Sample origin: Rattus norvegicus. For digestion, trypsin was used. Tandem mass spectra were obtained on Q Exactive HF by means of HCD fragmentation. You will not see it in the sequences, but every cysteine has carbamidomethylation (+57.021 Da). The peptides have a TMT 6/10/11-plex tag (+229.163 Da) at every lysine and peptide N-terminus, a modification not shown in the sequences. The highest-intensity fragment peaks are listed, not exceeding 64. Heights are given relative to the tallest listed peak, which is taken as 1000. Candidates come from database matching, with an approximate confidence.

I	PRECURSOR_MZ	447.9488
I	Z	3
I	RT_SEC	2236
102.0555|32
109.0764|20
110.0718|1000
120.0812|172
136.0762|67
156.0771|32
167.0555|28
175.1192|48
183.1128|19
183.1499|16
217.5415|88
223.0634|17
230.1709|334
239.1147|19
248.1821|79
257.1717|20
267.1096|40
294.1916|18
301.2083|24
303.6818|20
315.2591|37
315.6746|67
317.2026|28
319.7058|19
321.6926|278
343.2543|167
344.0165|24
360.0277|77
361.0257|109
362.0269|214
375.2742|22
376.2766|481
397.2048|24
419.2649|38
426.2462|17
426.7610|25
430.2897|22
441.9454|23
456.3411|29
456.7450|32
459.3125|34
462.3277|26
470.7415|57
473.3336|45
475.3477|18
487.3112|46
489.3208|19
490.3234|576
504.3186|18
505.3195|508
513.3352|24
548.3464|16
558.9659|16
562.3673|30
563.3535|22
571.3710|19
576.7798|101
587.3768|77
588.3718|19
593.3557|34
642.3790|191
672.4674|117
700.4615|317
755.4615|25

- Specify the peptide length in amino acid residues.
  The peptide is 7 residues long.

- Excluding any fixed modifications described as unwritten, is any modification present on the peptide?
  None.

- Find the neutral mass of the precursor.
  The calculation (m/z − 1.00728) × 3 returns 1340.825 Da.

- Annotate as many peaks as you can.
  376.2766 → y1 +K
505.3195 → y2 +E
642.3790 → y3 +H
321.6926 → y3++
755.4615 → y4 +L
426.7610 → y5++ +P
343.2543 → b1 +L
490.3234 → b2 +F
587.3768 → b3 +P
700.4615 → b4 +L
419.2649 → b5++ +H
487.3112 → y2-H2O
315.2591 → a1
462.3277 → a2
672.4674 → a4
441.9454 → p-H2O+++
239.1147 → int. HE-CO
267.1096 → int. HE
102.0555 → Imm-E
110.0718 → Imm-H
120.0812 → Imm-F
230.1709 → tag ion

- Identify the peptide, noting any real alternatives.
  #1 LFPLHEK [high]

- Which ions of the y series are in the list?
  y1, y2, y3, y4 and y5.

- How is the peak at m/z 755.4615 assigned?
  You are looking at y4 at m/z 755.4615, which corresponds to the last 4 residues (LHEK), charge 1+.

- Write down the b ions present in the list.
  b1, b2, b3, b4 and b5.